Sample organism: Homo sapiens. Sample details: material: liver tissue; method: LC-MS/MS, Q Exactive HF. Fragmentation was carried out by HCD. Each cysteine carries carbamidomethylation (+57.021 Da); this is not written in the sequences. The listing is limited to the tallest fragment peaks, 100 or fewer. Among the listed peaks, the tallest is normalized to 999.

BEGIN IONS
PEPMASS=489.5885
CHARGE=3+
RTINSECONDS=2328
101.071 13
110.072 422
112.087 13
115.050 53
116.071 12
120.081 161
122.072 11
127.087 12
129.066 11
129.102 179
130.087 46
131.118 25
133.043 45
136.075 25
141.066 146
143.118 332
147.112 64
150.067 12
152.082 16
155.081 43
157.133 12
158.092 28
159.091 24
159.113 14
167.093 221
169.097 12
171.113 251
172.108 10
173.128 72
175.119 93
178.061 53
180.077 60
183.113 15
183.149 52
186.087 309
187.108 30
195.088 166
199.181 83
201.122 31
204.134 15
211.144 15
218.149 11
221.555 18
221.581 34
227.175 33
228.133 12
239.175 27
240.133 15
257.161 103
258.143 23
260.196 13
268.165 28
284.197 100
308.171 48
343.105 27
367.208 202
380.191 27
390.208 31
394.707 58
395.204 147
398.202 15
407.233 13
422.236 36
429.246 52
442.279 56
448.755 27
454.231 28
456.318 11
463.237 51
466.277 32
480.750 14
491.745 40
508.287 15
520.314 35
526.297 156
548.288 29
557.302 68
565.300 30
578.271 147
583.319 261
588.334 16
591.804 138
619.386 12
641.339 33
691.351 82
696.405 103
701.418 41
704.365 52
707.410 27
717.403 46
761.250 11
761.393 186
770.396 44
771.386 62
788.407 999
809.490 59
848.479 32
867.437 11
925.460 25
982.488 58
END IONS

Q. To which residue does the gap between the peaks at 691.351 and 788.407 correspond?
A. Gap 97.056: proline (P), residue mass 97.053.

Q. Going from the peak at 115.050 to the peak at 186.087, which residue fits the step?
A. Difference 71.037, in line with alanine (A) (residue mass 71.037).

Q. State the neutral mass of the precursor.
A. Result 1465.744 Da; calc: (m/z − 1.00728) × 3.

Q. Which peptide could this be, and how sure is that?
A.
- GGAVSLGHPIGMSGAR | 99%

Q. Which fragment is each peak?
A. Imm-H at 110.07 | Imm-R-NH3 at 112.09 | b2 at 115.05 | a3 at 158.09 | y1 at 175.12 | b3 at 186.09 | int(GAV) at 228.13 | int(AVS-H2O) at 240.13 | int(AVS) at 258.14 | int(PIG) at 268.17 | int(LGH) at 308.17 | y4 at 390.21 | y8 2+ at 394.71 | int(SLGH) at 395.20 | y9-H2O 2+ at 454.23 | y9 2+ at 463.24 | y10 2+ at 491.75 | y11 2+ at 548.29 | y6 at 578.27 | y12 2+ at 591.80 | y13 2+ at 641.34 | y7 at 691.35 | y8-H2O at 770.40 | y8-NH3 at 771.39 | y8 at 788.41 | y9 at 925.46 | y10 at 982.49

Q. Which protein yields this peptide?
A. Acetyl-CoA acetyltransferase, mitochondrial (ACAT1, P24752), residues 378 to 393.